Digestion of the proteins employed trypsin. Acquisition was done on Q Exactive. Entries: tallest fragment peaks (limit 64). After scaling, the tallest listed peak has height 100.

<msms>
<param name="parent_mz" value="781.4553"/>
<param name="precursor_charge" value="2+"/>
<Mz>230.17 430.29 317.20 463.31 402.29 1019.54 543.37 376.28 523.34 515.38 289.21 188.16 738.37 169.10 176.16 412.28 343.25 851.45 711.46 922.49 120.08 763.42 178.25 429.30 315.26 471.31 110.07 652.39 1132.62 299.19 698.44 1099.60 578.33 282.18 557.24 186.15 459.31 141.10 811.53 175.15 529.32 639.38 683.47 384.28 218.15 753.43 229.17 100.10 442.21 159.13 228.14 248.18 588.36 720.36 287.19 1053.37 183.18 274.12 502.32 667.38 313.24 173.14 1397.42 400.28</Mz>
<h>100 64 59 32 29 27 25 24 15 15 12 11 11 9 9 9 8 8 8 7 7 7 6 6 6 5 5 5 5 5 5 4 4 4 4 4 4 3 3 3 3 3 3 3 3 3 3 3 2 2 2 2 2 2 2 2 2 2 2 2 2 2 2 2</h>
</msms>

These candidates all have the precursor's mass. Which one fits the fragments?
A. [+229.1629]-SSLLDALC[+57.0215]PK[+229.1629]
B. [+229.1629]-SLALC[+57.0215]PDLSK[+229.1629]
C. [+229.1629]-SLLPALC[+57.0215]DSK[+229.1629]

C.

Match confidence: 99%
Ions assigned: {"internal PA": 169.10, "whole tag": 230.17, "internal LC[+57.0215]": 274.12, "internal LPA": 282.18, "a(1)": 289.21, "b(1)": 317.20, "y(1)": 376.28, "a(2)": 402.29, "b(2)-H2O": 412.28, "b(2)": 430.29, "internal PALC[+57.0215]": 442.21, "y(2)": 463.31, "a(3)": 515.38, "b(3)": 543.37, "internal PALC[+57.0215]D": 557.24, "y(3)": 578.33, "a(5)": 683.47, "b(5)": 711.46, "y(4)-H2O": 720.36, "y(4)": 738.37, "y(5)": 851.45, "y(6)": 922.49, "y(7)": 1019.54, "b(8)": 1099.60, "y(8)": 1132.62}